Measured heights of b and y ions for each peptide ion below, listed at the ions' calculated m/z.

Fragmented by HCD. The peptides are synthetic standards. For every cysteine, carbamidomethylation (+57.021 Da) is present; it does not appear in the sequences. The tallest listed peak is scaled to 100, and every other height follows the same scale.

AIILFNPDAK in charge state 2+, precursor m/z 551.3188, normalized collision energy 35
peak 147.113 I=5 (y1)
peak 185.128 I=93 (b2)
peak 218.150 I=34 (y2)
peak 298.213 I=40 (b3)
peak 333.177 I=6 (y3)
peak 346.174 I=1 (y6 2+)
peak 402.716 I=1 (y7 2+)
peak 411.297 I=3 (b4)
peak 430.230 I=100 (y4)
peak 459.258 I=1 (y8 2+)
peak 544.273 I=28 (y5)
peak 558.365 I=1 (b5)
peak 691.341 I=66 (y6)
peak 804.425 I=51 (y7)
peak 917.509 I=34 (y8)
peak 1030.593 I=1 (y9)

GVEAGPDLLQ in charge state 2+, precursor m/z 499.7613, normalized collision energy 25
peak 147.076 I=100 (y1)
peak 157.097 I=78 (b2)
peak 260.160 I=19 (y2)
peak 286.140 I=20 (b3)
peak 357.177 I=7 (b4)
peak 585.324 I=18 (y5)
peak 642.346 I=23 (y6)
peak 713.383 I=20 (y7)
peak 739.362 I=18 (b8)
peak 842.425 I=7 (y8)
peak 852.446 I=60 (b9)

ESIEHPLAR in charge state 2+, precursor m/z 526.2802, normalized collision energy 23
peak 175.119 I=20 (y1)
peak 217.082 I=13 (b2)
peak 297.180 I=15 (y5 2+)
peak 330.166 I=5 (b3)
peak 359.240 I=9 (y3)
peak 361.701 I=10 (y6 2+)
peak 418.243 I=33 (y7 2+)
peak 456.293 I=100 (y4)
peak 459.209 I=13 (b4)
peak 461.759 I=22 (y8 2+)
peak 593.352 I=58 (y5)
peak 596.267 I=37 (b5)
peak 722.394 I=45 (y6)
peak 877.441 I=11 (b8)

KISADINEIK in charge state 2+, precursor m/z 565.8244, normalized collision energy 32
peak 147.113 I=30 (y1)
peak 242.186 I=22 (b2)
peak 258.145 I=2 (b5 2+)
peak 260.197 I=30 (y2)
peak 314.687 I=1 (b6 2+)
peak 329.218 I=3 (b3)
peak 371.708 I=1 (b7 2+)
peak 389.239 I=6 (y3)
peak 400.255 I=2 (b4)
peak 436.230 I=2 (b8 2+)
peak 492.772 I=1 (b9 2+)
peak 501.777 I=1 (y9 2+)
peak 503.282 I=16 (y4)
peak 515.282 I=7 (b5)
peak 616.366 I=18 (y5)
peak 628.366 I=6 (b6)
peak 731.393 I=9 (y6)
peak 742.409 I=6 (b7)
peak 802.430 I=10 (y7)
peak 871.452 I=20 (b8)
peak 889.463 I=100 (y8)
peak 984.536 I=5 (b9)
peak 1002.547 I=30 (y9)